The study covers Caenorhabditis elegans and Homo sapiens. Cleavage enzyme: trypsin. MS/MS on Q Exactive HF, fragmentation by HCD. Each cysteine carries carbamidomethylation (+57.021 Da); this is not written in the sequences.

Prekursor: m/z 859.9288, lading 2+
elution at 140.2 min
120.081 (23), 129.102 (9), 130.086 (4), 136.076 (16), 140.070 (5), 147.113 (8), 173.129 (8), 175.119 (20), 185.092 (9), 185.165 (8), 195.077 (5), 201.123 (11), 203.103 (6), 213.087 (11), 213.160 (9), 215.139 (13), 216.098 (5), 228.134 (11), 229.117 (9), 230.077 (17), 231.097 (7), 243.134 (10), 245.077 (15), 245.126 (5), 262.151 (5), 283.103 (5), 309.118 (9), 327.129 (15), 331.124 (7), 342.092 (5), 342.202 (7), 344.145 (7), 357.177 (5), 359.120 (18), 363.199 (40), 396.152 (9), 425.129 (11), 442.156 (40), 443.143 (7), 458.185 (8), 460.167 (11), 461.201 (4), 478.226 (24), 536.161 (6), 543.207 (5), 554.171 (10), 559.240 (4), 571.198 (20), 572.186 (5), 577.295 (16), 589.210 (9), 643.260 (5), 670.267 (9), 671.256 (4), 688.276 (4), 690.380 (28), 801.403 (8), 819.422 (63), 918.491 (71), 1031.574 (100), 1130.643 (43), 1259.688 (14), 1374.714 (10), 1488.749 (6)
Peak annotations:
y1: 175.119
y2: 262.151
y3: 363.199
y4: 478.226
y5: 577.295
y6: 690.380
y7: 819.422
y8: 918.491
y9: 1031.574
y10: 1130.643
y11: 1259.688
y12: 1374.714
y13: 1488.749
b2: 231.097
b4: 460.167
b5: 589.210
b6: 688.276
y2-NH3: 245.126
y4-NH3: 461.201
y7-H2O: 801.403
b2-H2O: 213.087
b3-H2O: 327.129
b4-H2O: 442.156
b4-NH3: 443.143
b5-H2O: 571.198
b5-NH3: 572.186
b6-H2O: 670.267
b6-NH3: 671.256
a2: 203.103
VL-CO internal: 185.165
EV-CO internal: 201.123
VL internal: 213.160
EL-CO internal: 215.139
TN internal: 216.098
EV internal: 229.117
ND internal: 230.077
EL internal: 243.134
DE internal: 245.077
TND internal: 331.124
EVL internal: 342.202
DEV internal: 344.145
NDE internal: 359.120
NDEV internal: 458.185
Assignment: ETNDEVLVELVDTSR (0.99)
Mods: none
Mass error: +3.5 ppm
Bond coverage: 13 of 14
Protein: Myosin-11 (nmy-1, Q20641)
Residues: 46-60